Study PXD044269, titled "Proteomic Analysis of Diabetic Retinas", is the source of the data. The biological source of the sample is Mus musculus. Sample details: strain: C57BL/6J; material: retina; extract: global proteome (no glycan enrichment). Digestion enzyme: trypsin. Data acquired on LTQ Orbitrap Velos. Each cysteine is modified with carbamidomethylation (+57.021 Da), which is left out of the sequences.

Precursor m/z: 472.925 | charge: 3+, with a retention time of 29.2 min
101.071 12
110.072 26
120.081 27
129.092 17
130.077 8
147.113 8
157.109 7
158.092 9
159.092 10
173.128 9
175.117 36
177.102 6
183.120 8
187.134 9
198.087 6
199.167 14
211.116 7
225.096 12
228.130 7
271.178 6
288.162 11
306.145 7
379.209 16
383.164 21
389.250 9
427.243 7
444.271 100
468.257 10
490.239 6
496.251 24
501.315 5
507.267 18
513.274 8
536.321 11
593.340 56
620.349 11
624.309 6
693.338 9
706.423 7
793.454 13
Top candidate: HSTGLQSLGFTLR, probability 0.99
Mods: none
Molecular formula: C62H101N19O19
Theoretical neutral mass: 1415.7521 Da
Bonds covered: 9 of 12
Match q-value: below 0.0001
Precursor neutral mass: 1415.753 Da
Order taken from the database: H1-S2, T3-G4, T11-L12
Peak annotations: 175.12 = y1 | 389.25 = y3 | 536.32 = y4 | 593.34 = y5 | 706.42 = y6 | 793.45 = y7 | 225.10 = b2 | 383.16 = b4 | 496.25 = b5 | 624.31 = b6 | 157.11 = y1-18 | 158.09 = y1-17 | 271.18 = y2-17 | 693.34 = b7-18 | 468.26 = a5 | 306.15 = internal-GFT | 101.07 = immonium Q | 110.07 = immonium H | 120.08 = immonium F